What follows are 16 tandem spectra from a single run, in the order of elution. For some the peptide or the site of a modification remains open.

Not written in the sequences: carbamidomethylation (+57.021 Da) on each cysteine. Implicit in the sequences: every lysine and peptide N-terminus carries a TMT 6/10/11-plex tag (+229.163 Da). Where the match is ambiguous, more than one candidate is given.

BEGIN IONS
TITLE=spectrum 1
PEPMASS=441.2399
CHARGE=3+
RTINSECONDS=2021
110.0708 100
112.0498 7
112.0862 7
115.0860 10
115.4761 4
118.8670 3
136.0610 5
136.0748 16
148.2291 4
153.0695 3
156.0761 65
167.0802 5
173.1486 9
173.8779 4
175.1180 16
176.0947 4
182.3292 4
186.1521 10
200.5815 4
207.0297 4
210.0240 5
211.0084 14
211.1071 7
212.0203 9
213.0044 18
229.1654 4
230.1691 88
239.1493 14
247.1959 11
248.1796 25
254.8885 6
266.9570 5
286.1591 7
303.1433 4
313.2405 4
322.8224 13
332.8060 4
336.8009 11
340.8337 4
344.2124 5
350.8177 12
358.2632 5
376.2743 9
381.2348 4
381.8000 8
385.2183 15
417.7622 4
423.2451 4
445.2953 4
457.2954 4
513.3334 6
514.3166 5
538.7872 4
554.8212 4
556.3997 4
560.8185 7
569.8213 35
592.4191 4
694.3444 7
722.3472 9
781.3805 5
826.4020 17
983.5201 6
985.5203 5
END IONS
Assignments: none made
Top hit: no reliable match

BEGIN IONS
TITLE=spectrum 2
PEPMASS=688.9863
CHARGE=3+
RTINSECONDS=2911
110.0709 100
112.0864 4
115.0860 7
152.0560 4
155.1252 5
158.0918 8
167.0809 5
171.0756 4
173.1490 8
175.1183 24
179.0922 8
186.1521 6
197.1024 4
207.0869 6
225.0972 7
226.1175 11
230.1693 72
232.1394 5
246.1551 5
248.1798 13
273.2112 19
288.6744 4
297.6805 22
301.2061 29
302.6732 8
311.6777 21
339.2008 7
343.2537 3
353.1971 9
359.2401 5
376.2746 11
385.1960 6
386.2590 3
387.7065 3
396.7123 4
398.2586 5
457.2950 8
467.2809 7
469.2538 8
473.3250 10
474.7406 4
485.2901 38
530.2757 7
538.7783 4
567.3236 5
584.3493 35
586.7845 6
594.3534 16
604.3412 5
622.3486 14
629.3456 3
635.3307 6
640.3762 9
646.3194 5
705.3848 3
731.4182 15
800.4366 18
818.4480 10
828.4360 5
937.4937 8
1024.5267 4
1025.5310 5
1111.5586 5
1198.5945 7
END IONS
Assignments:
175.1183,y1 +R
246.1551,y2 +A
359.2401,y3 +L
584.3493,y5 +PQ
731.4182,y6 +F
301.2061,b1 +A
398.2586,b2 +P
485.2901,b3 +S
622.3486,b4 +H
311.6777,b4 2+
385.1960,b5 2+ +M[Oxidation]
158.0918,y1-NH3
567.3236,y5-NH3
800.4366,y7-H3PO4
937.4937,y8-H3PO4
469.2538,y8-H3PO4 2+
1024.5267,y9-H3PO4
1111.5586,y10-H3PO4
1198.5945,y11-H3PO4
467.2809,b3-H2O
604.3412,b4-H2O
302.6732,b4-H2O 2+
705.3848,b5-CH4SO
273.2112,a1
457.2950,a3
594.3534,a4
197.1024,internal-SH-CO
207.0869,internal-SH-H2O
225.0972,internal-SH
226.1175,internal-PQ
339.2008,internal-PQL
110.0709,imm. H
112.0864,imm. R-NH3
230.1693,tag ion
1025.5310,y9-H3PO4 isotope
Top hit: APSHM[Oxidation]SSSHS[Phospho]FPQLAR - probable, 95%
Monoisotopic mass: 2063.9451 Da; Bond coverage: 10 of 15; From protein: Angiomotin-like protein 2 (AMOTL2, Q9Y2J4); Taxon: Homo sapiens; Stretches of unproven order: S6-S10, P12-Q13

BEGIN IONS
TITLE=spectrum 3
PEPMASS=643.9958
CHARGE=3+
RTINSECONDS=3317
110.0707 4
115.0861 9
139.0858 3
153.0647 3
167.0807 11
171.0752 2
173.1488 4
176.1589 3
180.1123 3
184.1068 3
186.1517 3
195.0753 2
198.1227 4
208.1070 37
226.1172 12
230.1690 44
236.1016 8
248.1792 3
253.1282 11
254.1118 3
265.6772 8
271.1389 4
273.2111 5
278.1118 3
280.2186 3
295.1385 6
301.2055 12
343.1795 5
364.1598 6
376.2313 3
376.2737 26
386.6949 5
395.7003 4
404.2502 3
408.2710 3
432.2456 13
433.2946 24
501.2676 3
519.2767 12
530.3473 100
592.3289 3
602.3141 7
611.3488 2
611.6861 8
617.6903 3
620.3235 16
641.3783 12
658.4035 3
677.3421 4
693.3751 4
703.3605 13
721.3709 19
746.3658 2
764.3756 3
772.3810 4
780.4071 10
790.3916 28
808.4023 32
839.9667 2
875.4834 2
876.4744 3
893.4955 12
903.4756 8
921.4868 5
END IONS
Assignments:
376.2737,y1 +K
433.2946,y2 +G
530.3473,y3 +P
265.6772,y3 2+
658.4035,y4 +Q
301.2055,b1 +A
432.2456,b2 +M
519.2767,b3 +S
620.3235,b4 +T
721.3709,b5 +T
808.4023,b6 +S
921.4868,b7 +I
641.3783,y4-NH3
501.2676,b3-H2O
602.3141,b4-H2O
703.3605,b5-H2O
790.3916,b6-H2O
903.4756,b7-H2O
273.2111,a1
404.2502,a2
592.3289,a4
693.3751,a5
780.4071,a6
893.4955,a7
198.1227,internal-PQ-CO
226.1172,internal-PQ
230.1690,tag ion
Top hit: AMSTTSISS[Phospho]PQPGK - favoured, 80%; alternatively AMSTTSIS[Phospho]SPQPGK - outside chance, 20%
From protein: Drebrin-like protein (DBNL, Q9UJU6); Taxon: Homo sapiens

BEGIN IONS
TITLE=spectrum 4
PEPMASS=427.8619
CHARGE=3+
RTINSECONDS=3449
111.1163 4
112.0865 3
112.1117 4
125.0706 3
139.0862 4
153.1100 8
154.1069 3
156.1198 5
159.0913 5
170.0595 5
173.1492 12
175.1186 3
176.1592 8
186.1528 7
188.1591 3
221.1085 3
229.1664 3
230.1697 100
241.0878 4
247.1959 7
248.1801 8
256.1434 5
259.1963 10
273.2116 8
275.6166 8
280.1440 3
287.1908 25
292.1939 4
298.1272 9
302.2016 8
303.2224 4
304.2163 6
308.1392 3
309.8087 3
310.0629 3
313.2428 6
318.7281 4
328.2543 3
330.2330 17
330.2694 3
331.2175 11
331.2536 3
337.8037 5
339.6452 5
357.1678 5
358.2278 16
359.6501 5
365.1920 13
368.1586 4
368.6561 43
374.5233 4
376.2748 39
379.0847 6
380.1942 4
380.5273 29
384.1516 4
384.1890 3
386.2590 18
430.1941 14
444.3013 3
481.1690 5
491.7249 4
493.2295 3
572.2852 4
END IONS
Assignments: none made
Top hit: unidentified

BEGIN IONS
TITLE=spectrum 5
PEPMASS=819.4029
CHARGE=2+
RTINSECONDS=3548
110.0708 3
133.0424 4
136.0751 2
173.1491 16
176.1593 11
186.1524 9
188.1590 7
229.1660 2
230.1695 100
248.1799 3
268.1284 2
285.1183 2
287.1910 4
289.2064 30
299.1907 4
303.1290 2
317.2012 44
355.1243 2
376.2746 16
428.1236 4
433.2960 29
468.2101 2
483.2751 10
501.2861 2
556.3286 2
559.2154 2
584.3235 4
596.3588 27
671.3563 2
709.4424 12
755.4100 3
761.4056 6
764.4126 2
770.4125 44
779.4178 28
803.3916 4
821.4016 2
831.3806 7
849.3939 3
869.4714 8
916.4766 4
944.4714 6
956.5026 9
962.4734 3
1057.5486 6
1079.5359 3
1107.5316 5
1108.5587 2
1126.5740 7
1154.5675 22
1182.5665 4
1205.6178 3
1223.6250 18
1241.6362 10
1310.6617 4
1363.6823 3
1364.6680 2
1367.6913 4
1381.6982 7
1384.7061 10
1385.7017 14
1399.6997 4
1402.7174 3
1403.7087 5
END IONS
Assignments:
376.2746,y1 +K
433.2960,y2 +G
596.3588,y3 +Y
709.4424,y4 +L
869.4714,y5 +C
956.5026,y6 +S
1057.5486,y7 +T
317.2012,b1 +S
1126.5740,y8-H3PO4
1223.6250,y9-H3PO4
483.2751,b3-H3PO4
584.3235,b4-H3PO4
671.3563,b5-H3PO4
831.3806,b6-H3PO4
944.4714,b7-H3PO4
1107.5316,b8-H3PO4
289.2064,a1
770.4125,prec-H3PO4 2+
133.0424,imm. C(cam)
136.0751,imm. Y
230.1695,tag ion
Top hit: SPS[Phospho]TSCLYGK - uncertain, 55%; alternatively SPST[Phospho]SCLYGK - outside chance, 35%; alternatively S[Phospho]PSTSCLYGK - outside chance, 10%
From protein: PH domain leucine-rich repeat-containing protein phosphatase 2 (PHLPP2, Q6ZVD8); Taxon: Homo sapiens

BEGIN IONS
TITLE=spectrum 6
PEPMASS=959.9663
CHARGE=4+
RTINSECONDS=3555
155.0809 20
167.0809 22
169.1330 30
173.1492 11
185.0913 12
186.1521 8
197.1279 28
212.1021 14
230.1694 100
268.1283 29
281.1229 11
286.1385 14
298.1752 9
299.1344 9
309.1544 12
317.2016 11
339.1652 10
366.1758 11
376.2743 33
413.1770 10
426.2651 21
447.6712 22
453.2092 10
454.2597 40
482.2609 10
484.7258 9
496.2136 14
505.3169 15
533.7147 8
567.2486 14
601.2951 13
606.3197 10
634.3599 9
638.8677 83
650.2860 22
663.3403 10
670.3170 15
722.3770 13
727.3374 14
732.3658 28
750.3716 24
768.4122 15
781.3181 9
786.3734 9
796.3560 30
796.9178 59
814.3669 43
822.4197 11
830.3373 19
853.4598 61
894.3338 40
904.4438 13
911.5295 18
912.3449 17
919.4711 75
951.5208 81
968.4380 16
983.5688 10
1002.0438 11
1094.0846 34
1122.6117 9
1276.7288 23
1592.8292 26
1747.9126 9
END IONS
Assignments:
376.2743,y1 +K
505.3169,y2 +E
634.3599,y3 +E
822.4197,y5 +GM
919.4711,y6 +P
1276.7288,y7 +K
638.8677,y7 2+
768.4122,y10 2+ +GSD
1592.8292,y11 +G
796.9178,y11 2+
853.4598,y12 2+ +I
951.5208,y14 2+ +PV
1002.0438,y15 2+ +T
1094.0846,y17 2+ +PS
317.2016,b1 +S
454.2597,b2 +H
601.2951,b3 +M[Oxidation]
912.3449,b6 +S[Phospho]GS
533.7147,b8 2+ +PG
670.3170,b4-H3PO4
727.3374,b5-H3PO4
814.3669,b6-H3PO4
894.3338,b6-H2O
447.6712,b6-H2O 2+
968.4380,b8-H3PO4
484.7258,b8-H3PO4 2+
781.3181,b14-H2O 2+
426.2651,a2
155.0809,internal-PG
167.0809,internal-SP-H2O
169.1330,internal-PV-CO
185.0913,internal-SP
197.1279,internal-PV
212.1021,internal-GPG
268.1283,internal-PST-H2O
286.1385,internal-PST
298.1752,internal-TPV
299.1344,internal-GSPG
309.1544,internal-PGPG
339.1652,internal-SPGP
366.1758,internal-PGPGG
413.1770,internal-PGGSN
453.2092,internal-PGPGGS
482.2609,internal-PSTPV
230.1694,tag ion
Top hit: SHM[Oxidation]S[Phospho]GSPGPGGSNTAPSTPVIGGSDKPGMEEK - favoured, 75%; alternatively SHM[Oxidation]SGS[Phospho]PGPGGSNTAPSTPVIGGSDKPGMEEK - outside chance, 20%
From protein: Extended synaptotagmin-2 (ESYT2, A0FGR8); Taxon: Homo sapiens

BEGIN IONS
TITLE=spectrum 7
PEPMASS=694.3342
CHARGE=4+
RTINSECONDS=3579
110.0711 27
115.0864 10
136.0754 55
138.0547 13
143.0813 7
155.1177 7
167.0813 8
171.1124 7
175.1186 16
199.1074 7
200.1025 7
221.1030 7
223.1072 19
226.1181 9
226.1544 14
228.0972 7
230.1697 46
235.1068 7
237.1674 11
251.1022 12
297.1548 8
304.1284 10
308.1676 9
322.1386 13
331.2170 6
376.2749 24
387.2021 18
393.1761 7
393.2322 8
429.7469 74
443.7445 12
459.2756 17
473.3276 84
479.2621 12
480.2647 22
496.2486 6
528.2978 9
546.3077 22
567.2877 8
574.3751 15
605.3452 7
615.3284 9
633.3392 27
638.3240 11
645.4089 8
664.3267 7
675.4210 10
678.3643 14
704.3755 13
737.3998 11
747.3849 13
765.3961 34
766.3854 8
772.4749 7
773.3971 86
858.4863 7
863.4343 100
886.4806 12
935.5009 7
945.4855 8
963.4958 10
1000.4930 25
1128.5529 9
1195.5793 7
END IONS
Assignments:
175.1186,y1 +R
496.2486,y4 +ASY
567.2877,y5 +A
638.3240,y6 +A
766.3854,y7 +Q
863.4343,y8 +P
1000.4930,y9 +H
1128.5529,y10 +Q
664.3267,y12 2+ +AQ
331.2170,b1 +T
459.2756,b2 +Q
546.3077,b3 +S
633.3392,b4 +S
704.3755,b5 +A
528.2978,b3-H2O
615.3284,b4-H2O
773.3971,b6-H3PO4
886.4806,b7-H3PO4
605.3452,a4
115.0864,internal-AA-CO
143.0813,internal-AA
200.1025,internal-AQ
223.1072,internal-SY-CO
226.1181,internal-PQ
235.1068,internal-YA
251.1022,internal-SY
297.1548,internal-PQA
304.1284,internal-ASY-H2O
322.1386,internal-ASY
393.1761,internal-AASY
110.0711,imm. H
136.0754,imm. Y
230.1697,tag ion
Top hit: TQSSAS[Phospho]LAASYAAQQHPQAAASYR - secure, 98%
Monoisotopic mass: 2773.3024 Da; Bond coverage: 14 of 23; From protein: RNA-binding protein 14 (RBM14, Q96PK6); Taxon: Homo sapiens; Stretches of unproven order: S6-A12, A13-Q14, A21-Y23

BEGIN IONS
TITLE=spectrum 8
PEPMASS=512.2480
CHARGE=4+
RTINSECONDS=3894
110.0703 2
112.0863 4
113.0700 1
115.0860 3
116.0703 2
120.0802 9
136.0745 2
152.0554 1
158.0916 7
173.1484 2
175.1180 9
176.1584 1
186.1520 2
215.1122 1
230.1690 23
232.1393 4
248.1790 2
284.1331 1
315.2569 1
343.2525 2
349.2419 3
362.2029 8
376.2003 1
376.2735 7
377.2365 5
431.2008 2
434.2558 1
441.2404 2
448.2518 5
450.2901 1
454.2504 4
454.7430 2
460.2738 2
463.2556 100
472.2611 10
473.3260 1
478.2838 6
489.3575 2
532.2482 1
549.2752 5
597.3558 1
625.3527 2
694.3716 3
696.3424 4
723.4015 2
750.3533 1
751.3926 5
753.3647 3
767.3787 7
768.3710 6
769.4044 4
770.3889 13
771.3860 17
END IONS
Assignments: none made
Top hit: unassigned

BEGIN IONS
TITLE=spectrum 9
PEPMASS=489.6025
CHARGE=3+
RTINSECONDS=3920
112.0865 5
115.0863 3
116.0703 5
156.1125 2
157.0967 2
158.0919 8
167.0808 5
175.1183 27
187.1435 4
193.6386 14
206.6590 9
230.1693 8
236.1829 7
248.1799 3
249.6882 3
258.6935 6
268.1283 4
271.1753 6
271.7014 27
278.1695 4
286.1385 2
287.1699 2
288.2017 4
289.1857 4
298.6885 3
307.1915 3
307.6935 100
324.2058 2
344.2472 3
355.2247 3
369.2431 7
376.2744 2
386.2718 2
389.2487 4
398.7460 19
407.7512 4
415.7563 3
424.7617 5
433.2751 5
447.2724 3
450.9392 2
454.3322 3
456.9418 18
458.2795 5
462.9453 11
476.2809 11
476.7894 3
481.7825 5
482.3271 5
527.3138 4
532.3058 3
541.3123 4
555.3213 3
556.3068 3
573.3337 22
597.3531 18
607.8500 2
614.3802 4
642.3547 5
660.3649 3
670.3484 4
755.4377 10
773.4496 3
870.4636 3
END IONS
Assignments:
175.1183,y1 +R
288.2017,y2 +L
389.2487,y3 +T
476.2809,y4 +S
573.3337,y5 +P
287.1699,y5 2+
386.2718,b1 +R
193.6386,b1 2+
614.3802,b3 +ID
307.6935,b3 2+
158.0919,y1-NH3
271.1753,y2-NH3
555.3213,y5-H2O
556.3068,y5-NH3
642.3547,y6-H3PO4
755.4377,y7-H3PO4
870.4636,y8-H3PO4
482.3271,b2-NH3
597.3531,b3-NH3
298.6885,b3-H2O 2+
398.7460,b5-H3PO4 2+
447.2724,b6-H3PO4 2+
541.3123,b8-H3PO4 2+
456.9418,prec-H3PO4 3+
268.1283,internal-PST-H2O
286.1385,internal-PST
112.0865,imm. R-NH3
230.1693,tag ion
Top hit: RIDIS[Phospho]PSTLR - secure, 99%
Monoisotopic mass: 1465.7857 Da; Bond coverage: 7 of 9; From protein: Bcl-2-associated transcription factor 1 (BCLAF1, Q9NYF8); Taxon: Homo sapiens; Stretches of unproven order: I2-D3, I4-S5

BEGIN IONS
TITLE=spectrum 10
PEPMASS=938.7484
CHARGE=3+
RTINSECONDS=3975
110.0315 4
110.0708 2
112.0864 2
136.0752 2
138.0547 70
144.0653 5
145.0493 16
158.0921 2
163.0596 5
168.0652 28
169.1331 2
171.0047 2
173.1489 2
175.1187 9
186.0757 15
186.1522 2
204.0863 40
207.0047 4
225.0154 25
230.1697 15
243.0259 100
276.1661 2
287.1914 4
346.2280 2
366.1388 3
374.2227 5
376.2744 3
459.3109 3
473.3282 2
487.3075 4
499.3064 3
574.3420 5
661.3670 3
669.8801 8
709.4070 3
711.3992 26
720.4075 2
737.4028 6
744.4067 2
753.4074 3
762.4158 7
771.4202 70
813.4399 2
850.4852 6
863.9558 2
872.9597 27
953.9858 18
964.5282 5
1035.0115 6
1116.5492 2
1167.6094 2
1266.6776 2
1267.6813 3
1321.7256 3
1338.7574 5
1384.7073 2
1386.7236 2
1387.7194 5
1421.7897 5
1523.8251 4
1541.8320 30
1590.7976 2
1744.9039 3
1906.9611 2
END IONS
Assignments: none made
Top hit: unidentified

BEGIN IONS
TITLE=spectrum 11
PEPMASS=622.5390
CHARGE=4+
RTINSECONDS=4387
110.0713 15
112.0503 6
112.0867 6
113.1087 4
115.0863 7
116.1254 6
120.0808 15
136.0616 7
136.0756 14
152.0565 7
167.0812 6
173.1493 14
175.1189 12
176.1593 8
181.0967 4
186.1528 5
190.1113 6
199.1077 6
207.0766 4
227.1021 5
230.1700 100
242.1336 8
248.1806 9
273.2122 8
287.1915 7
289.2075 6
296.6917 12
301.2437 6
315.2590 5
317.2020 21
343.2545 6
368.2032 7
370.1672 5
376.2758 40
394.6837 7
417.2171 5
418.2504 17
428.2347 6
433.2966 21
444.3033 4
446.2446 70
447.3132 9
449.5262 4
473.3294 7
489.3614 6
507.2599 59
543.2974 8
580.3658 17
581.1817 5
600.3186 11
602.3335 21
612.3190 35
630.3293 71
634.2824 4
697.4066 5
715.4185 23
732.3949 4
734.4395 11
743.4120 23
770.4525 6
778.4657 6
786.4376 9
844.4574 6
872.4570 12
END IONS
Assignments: none made
Top hit: not identified

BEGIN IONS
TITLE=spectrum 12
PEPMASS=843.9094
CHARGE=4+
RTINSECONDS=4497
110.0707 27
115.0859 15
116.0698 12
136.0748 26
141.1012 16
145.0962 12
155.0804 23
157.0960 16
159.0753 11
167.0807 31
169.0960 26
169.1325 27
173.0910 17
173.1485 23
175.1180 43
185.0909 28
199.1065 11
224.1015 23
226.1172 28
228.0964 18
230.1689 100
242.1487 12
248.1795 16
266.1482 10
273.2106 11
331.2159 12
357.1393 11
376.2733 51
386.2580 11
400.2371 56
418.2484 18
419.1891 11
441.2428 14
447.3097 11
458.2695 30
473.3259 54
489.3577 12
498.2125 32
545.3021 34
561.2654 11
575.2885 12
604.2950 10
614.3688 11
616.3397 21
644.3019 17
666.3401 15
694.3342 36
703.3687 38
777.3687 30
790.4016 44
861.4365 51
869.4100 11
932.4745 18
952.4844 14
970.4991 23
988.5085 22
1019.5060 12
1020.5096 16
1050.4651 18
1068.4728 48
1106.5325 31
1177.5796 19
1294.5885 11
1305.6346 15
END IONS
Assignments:
175.1180,y1 +R
458.2695,y4 +PVS
545.3021,y5 +S
616.3397,y6 +A
703.3687,y7 +S
790.4016,y8 +S
861.4365,y9 +A
932.4745,y10 +A
1019.5060,y11 +S
1106.5325,y12 +S
1177.5796,y13 +A
1305.6346,y14 +Q
331.2159,b1 +T
498.2125,b2 +S[Phospho]
694.3342,b4 +PV
1068.4728,b8
441.2428,y4-NH3
400.2371,b2-H3PO4
777.3687,b5-H2O
970.4991,b8-H3PO4
1050.4651,b8-H2O
666.3401,a4
141.1012,internal-PA-CO
145.0962,internal-TA-CO
155.0804,internal-GP
157.0960,internal-PS-CO
159.0753,internal-AS
167.0807,internal-PS-H2O
169.0960,internal-PA
173.0910,internal-TA
185.0909,internal-PS
226.1172,internal-PAG
242.1487,internal-LQ
419.1891,internal-PSYA
561.2654,internal-PSYAAA
136.0748,imm. Y
230.1689,tag ion
Top hit: TS[Phospho]PVTASDPAGPSYAAATLQASSAASSASPVSR - probable, 90%; alternatively TSPVT[Phospho]ASDPAGPSYAAATLQASSAASSASPVSR - outside chance, 5%
Monoisotopic mass: 3371.6085 Da; Bond coverage: 16 of 32; From protein: DNA repair protein XRCC1 (XRCC1, P18887); Taxon: Homo sapiens; Stretches of unproven order: P3-V4, T5-D8, P9-L19, P30-S32

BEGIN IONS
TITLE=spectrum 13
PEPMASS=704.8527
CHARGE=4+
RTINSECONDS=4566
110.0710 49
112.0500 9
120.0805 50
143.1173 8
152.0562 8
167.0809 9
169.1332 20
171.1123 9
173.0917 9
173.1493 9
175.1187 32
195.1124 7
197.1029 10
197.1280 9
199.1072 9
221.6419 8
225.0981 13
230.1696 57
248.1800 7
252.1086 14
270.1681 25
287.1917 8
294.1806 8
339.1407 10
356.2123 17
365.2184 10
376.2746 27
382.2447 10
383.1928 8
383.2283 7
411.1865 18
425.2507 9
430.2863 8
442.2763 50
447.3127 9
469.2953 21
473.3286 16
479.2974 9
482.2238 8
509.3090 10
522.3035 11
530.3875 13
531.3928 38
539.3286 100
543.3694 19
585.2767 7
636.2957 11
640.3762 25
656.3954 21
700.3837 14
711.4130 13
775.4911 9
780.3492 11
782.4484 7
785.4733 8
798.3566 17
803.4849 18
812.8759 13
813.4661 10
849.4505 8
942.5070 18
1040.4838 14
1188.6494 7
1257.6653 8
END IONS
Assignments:
175.1187,y1 +R
442.2763,y4 +PVA
221.6419,y4 2+
539.3286,y5 +P
270.1681,y5 2+
640.3762,y6 +T
711.4130,y7 +A
356.2123,y7 2+
782.4484,y8 +A
287.1917,b1 +G
798.3566,b6
1040.4838,b8 +LE
812.8759,b13 2+
425.2507,y4-NH3
522.3035,y5-NH3
469.2953,b3-H3PO4
636.2957,b4-H2O
700.3837,b6-H3PO4
780.3492,b6-H2O
813.4661,b7-H3PO4
942.5070,b8-H3PO4
1188.6494,b10-H3PO4
143.1173,internal-GL-CO
169.1332,internal-PV-CO
171.1123,internal-GL
173.0917,internal-AT
195.1124,internal-PP
197.1029,internal-SH-CO
197.1280,internal-PV
199.1072,internal-TP
225.0981,internal-SH
252.1086,internal-HN
294.1806,internal-PPV
339.1407,internal-SHN
365.2184,internal-PPVA
411.1865,internal-PPSE
482.2238,internal-PPSEA
110.0710,imm. H
120.0805,imm. F
230.1696,tag ion
Top hit: GS[Phospho]ISSGLEFVSHNPPSEAATPPVAR - probable, 95%
Monoisotopic mass: 2815.3745 Da; Bond coverage: 10 of 24; From protein: Ataxin-2 (ATXN2, Q99700); Taxon: Homo sapiens; Stretches of unproven order: S2-G6, L7-E8, F9-N13, P14-E17, P22-A24

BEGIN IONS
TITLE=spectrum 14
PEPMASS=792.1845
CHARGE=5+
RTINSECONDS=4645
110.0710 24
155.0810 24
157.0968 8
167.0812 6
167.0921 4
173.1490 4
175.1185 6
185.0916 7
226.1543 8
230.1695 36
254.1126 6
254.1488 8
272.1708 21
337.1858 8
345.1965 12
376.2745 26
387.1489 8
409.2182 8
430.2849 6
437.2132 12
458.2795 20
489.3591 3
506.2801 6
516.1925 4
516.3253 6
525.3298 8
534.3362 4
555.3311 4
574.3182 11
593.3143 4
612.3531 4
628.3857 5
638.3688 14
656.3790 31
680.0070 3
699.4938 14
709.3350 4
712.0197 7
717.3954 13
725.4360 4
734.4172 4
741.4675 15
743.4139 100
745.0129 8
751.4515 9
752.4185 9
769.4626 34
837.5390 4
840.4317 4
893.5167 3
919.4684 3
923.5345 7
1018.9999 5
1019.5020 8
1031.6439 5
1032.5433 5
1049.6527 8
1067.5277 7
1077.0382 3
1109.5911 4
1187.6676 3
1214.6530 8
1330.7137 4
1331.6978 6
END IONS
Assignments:
376.2745,y1 +K
717.3954,y4 +PED
345.1965,b1 +D
458.2795,b2 +L
555.3311,b3 +P
656.3790,b4 +T
769.4626,b5 +I
923.5345,b7 +PG
840.4317,y13-H3PO4 2+
1018.9999,y16-H3PO4 2+
1067.5277,y17-H3PO4 2+
638.3688,b4-H2O
751.4515,b5-H2O
430.2849,a2
628.3857,a4
741.4675,a5
254.1488,internal-PGV
387.1489,internal-PSSD
516.1925,internal-PSSDE
110.0710,imm. H
230.1695,tag ion
1019.5020,y16-H3PO4 2+ isotope
Top hit: DLPTIPGVTSPSSDEPPMEASQSHLRNS[Phospho]PEDK - uncertain, 45%; alternatively DLPTIPGVTSPSSDEPPMEAS[Phospho]QSHLRNSPEDK - outside chance, 20%; alternatively DLPTIPGVTSPSSDEPPMEASQS[Phospho]HLRNSPEDK - outside chance, 20%
From protein: Eukaryotic translation initiation factor 4E-binding protein 1 (EIF4EBP1, Q13541); Taxon: Homo sapiens

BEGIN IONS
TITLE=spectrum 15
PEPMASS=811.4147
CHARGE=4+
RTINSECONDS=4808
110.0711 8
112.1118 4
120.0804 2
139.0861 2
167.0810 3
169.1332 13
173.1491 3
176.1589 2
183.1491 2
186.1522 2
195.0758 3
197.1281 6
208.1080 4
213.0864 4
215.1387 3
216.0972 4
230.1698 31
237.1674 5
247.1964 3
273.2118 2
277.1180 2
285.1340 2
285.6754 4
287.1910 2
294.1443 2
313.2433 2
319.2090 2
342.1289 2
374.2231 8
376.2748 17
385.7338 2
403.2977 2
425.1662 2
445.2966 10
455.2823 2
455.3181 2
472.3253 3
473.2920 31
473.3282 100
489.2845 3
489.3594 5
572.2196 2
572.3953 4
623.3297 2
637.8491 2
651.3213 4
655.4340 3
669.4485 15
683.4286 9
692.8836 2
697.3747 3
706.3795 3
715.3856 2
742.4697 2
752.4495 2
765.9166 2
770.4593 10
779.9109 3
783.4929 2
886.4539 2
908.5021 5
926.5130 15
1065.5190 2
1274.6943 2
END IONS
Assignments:
376.2748,y1 +K
473.3282,y2 +P
237.1674,y2 2+
572.3953,y3 +V
669.4485,y4 +P
783.4929,y5 +N
287.1910,b1 +G
374.2231,b2 +S
473.2920,b3 +V
683.4286,b5 +PL
770.4593,b6 +S
455.3181,y2-H2O
455.2823,b3-H2O
752.4495,b6-H2O
926.5130,b8-H3PO4
715.3856,b13-H3PO4 2+
445.2966,a3
655.4340,a5
742.4697,a6
169.1332,internal-VP-CO
197.1281,internal-VP
213.0864,internal-PD
215.1387,internal-IT
216.0972,internal-TN
285.1340,internal-HF
342.1289,internal-PDE
572.2196,internal-PDETE
651.3213,internal-PPATHF
110.0711,imm. H
120.0804,imm. F
230.1698,tag ion
Top hit: GSVPLSSS[Phospho]PPATHFPDETEITNPVPK - favoured, 70%; alternatively GSVPLSS[Phospho]SPPATHFPDETEITNPVPK - outside chance, 10%

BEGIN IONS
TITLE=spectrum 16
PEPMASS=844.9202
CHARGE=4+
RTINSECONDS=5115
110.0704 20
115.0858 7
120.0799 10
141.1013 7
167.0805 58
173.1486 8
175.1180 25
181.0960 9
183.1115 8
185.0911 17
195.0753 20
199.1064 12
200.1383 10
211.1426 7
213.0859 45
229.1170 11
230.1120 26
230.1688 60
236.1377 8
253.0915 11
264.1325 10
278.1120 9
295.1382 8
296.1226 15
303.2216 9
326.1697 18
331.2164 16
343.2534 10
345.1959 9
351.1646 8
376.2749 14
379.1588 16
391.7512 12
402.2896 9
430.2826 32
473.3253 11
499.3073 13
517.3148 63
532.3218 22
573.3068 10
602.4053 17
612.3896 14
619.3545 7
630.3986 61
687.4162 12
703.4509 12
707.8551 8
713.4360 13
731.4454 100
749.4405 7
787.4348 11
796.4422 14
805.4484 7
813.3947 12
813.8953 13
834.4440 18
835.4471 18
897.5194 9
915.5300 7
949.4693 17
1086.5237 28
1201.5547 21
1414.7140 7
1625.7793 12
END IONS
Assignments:
175.1180,y1 +R
532.3218,y4 +PLF
619.3545,y5 +S
834.4440,y7 +NT
949.4693,y8 +D
1086.5237,y9 +H
1201.5547,y10 +D
1625.7793,y14
813.3947,y14 2+
331.2164,b1 +T
430.2826,b2 +V
517.3148,b3 +S
630.3986,b4 +L
731.4454,b5 +T
915.5300,b7 +PS
499.3073,b3-H2O
612.3896,b4-H2O
713.4360,b5-H2O
897.5194,b7-H2O
303.2216,a1
402.2896,a2
602.4053,a4
703.4509,a5
167.0805,internal-PS-H2O
181.0960,internal-TP-H2O
185.0911,internal-PS
199.1064,internal-TP
211.1426,internal-PL
213.0859,internal-PD
229.1170,internal-VE
230.1120,internal-TQ
253.0915,internal-DH
326.1697,internal-PDL
110.0704,imm. H
120.0799,imm. F
230.1688,tag ion
813.8953,y14 2+ isotope
835.4471,y7 isotope
Top hit: TVSLTPSPTTQVET[Phospho]PDLVDHDNTSPLFR - uncertain, 55%; alternatively TVSLTPSPT[Phospho]TQVETPDLVDHDNTSPLFR - outside chance, 15%; alternatively TVSLTPSPTT[Phospho]QVETPDLVDHDNTSPLFR - outside chance, 15%; alternatively TVSLTPS[Phospho]PTTQVETPDLVDHDNTSPLFR - outside chance, 5%
From protein: Tyrosine-protein phosphatase non-receptor type 12 (PTPN12, Q05209); Taxon: Homo sapiens

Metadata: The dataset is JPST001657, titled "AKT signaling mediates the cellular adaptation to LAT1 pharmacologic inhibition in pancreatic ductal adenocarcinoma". The sample analysed here came from Homo sapiens. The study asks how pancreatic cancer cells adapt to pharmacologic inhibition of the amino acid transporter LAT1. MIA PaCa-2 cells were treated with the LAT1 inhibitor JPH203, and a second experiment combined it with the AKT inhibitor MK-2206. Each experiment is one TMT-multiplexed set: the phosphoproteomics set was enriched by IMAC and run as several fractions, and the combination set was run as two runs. The proteins had been digested by trypsin. Tandem mass spectra were obtained on Q Exactive.